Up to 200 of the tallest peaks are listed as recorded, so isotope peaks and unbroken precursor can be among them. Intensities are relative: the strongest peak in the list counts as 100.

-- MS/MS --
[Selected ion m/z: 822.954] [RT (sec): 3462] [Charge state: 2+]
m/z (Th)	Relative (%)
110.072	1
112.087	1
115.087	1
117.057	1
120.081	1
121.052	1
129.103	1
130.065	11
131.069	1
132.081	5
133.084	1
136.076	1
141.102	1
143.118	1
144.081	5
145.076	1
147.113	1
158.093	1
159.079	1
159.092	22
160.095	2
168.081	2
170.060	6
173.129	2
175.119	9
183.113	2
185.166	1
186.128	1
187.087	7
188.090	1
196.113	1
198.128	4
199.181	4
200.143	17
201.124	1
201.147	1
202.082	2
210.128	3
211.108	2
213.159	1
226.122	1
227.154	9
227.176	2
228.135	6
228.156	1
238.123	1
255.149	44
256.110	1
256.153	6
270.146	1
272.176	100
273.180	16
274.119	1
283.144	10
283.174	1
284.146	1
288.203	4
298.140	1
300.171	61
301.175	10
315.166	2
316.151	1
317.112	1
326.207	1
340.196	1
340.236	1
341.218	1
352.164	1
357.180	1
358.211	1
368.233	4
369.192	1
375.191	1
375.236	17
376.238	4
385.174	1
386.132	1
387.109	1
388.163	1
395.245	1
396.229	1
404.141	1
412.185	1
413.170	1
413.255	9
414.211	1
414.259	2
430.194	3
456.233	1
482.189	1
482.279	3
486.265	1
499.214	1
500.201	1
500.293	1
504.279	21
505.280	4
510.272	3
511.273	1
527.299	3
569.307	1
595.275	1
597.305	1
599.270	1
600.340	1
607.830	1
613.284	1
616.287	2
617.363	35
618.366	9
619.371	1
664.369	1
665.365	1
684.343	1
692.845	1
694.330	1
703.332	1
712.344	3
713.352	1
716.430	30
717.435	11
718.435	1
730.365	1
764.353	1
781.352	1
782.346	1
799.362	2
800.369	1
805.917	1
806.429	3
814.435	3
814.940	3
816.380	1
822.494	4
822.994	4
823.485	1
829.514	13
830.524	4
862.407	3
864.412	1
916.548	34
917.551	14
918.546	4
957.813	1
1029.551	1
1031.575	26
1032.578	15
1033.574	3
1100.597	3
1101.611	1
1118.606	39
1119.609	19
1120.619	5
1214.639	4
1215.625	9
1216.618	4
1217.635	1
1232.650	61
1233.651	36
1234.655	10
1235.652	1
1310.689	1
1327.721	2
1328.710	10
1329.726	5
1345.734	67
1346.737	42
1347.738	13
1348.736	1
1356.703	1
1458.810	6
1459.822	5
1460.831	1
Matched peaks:
- y1 +R, 175.119
- y2 +L, 288.203
- y3 +S, 375.236
- y4 +E, 504.279
- y5 +I, 617.363
- y6 +V, 716.430
- y7 +L, 829.514
- y8 +S, 916.548
- y9 +D, 1031.575
- y10 +S, 1118.606
- y11 +N, 1232.650
- y12 +L, 1345.734
- y13 +L, 1458.810
- b2 +WL, 300.171
- b3 +L, 413.255
- b4 +N, 527.299
- y1-NH3, 158.093
- y3-NH3, 358.211
- y4-H2O, 486.265
- y5-NH3, 600.340
- y10-H2O, 1100.597
- y11-H2O, 1214.639
- y11-NH3, 1215.625
- y12-H2O, 1327.721
- y12-NH3, 1328.710
- y12-H2O++, 664.369
- b3-H2O, 395.245
- b4-NH3, 510.272
- b5-NH3, 597.305
- b7-NH3, 799.362
- a2, 272.176
- parent-NH3++, 814.435
- int SL-CO, 173.129
- int SL-H2O, 183.113
- int LV-CO, 185.166
- int LL-CO, 199.181
- int SL, 201.124
- int NS, 202.082
- int LV, 213.159
- int LL, 227.176
- int LN, 228.135
- int DSL-H2O, 298.140
- int LNS, 315.166
- int DSL, 316.151
- int NSD, 317.112
- int LLN, 341.218
- int NSDS, 404.141
- int LNSD, 430.194
- immonium R-NH3, 112.087
- immonium W, 159.092
- immonium W iso1, 160.095
- a2 iso1, 273.180
- b2 iso1, 301.175
- y3 iso1, 376.238
- b3 iso1, 414.259
- y4 iso1, 505.280
- b4-NH3 iso1, 511.273
- y5 iso1, 618.366
- y5 iso2, 619.371
- y6 iso1, 717.435
- y6 iso2, 718.435
- b7-NH3 iso1, 800.369
- parent-NH3++ iso1, 814.940
- y7 iso1, 830.524
- y8 iso1, 917.551
- y8 iso2, 918.546
- y9 iso1, 1032.578
- y9 iso2, 1033.574
- y10 iso1, 1119.609
- y10 iso2, 1120.619
- y11 iso1, 1233.651
- y11 iso2, 1234.655
- y11 iso3, 1235.652
- y12 iso1, 1346.737
- y12 iso2, 1347.738
- y12 iso3, 1348.736
- y13 iso1, 1459.822
- y13 iso2, 1460.831
Matches: {"WLLNSDSLVIESLR": 0.99}
Modified residues: none
Matched intensity: 79%
Bonds covered: 13 of 13
Protein: E3 ubiquitin-protein ligase E3D (UBE3D, Q7Z6J8)
Protein positions: 284-297
Protein's organism: Homo sapiens
Order not fixed by the main ion series: none

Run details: Sample from Homo sapiens. The fragmentation method was HCD.